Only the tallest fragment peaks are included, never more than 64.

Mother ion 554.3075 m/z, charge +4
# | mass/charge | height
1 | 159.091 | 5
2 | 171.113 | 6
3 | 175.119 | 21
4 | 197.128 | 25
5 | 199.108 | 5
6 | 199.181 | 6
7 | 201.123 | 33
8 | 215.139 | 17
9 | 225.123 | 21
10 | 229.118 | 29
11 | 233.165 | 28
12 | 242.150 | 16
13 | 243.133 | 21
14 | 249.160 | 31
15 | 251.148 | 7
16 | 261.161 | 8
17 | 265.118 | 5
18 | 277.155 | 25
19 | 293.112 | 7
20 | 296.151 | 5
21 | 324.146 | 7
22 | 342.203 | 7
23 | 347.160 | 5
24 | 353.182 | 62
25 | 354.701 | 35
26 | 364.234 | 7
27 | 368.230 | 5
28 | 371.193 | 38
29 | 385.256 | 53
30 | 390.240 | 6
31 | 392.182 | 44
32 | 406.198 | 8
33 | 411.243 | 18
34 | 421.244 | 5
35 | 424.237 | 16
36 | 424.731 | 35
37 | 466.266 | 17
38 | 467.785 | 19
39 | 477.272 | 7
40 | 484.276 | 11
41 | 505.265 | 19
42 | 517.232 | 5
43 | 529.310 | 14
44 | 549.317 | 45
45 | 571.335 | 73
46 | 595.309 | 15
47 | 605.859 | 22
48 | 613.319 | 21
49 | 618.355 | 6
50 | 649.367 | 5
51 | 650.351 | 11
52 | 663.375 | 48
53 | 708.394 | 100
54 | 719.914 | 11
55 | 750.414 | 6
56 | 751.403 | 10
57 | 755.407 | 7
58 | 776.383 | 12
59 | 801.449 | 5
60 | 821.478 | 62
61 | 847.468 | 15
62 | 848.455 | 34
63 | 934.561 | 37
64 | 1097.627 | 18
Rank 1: ELQLEYLDLYLIHWPIR, 99%
Calculated mass: 2213.1885 Da
Mass error: +5.6 ppm
Share of listed intensity explained: 80%
Bond coverage: 14 of 16
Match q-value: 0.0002
Neutral mass: 2213.201 Da
Order not fixed by the main ion series: E1-L2, P15-I16
Peaks accounted for:
immonium W 159.091
y1 175.119
int LD-CO 201.123
a2 215.139
b2-H2O 225.123
int LD 229.118
int LQ 242.150
b2 243.133
int YL-CO 249.160
int IH 251.148
int EY-CO 265.118
int YL 277.155
int EY 293.112
int HW-CO 296.151
int HW 324.146
int LDL 342.203
b3-H2O 353.182
y5++ 354.701
int LIH 364.234
y3-NH3 368.230
b3 371.193
y3 385.256
int LYL 390.240
int YLD 392.182
int LEY 406.198
y6++ 411.243
b4-H2O 466.266
y7++ 467.785
b4 484.276
int YLDL 505.265
y8++ 549.317
y4 571.335
b5-H2O 595.309
y9++ 605.859
b5 613.319
y10++ 663.375
y5 708.394
y11++ 719.914
b6 776.383
y12++ 801.449
y6 821.478
y7 934.561
y8 1097.627

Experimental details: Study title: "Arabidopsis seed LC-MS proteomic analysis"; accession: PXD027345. This sample is of Arabidopsis thaliana origin. The study follows total protein levels in Arabidopsis seeds at five physiological stages of germination: dry seed and 6, 26, 48 and 72 hours after imbibition, each in three biological replicates. The proteome was compared with total and polysome-associated mRNA from the same extracts to test whether changes in polysome association precede changes in protein abundance. The sample: strain: Columbia-0; material: germinating seeds; genotype: wild type; extract: total protein, chloroform/methanol precipitation, tryptic digest. Cleavage enzyme: trypsin. Data were collected with HCD fragmentation on Q Exactive HF.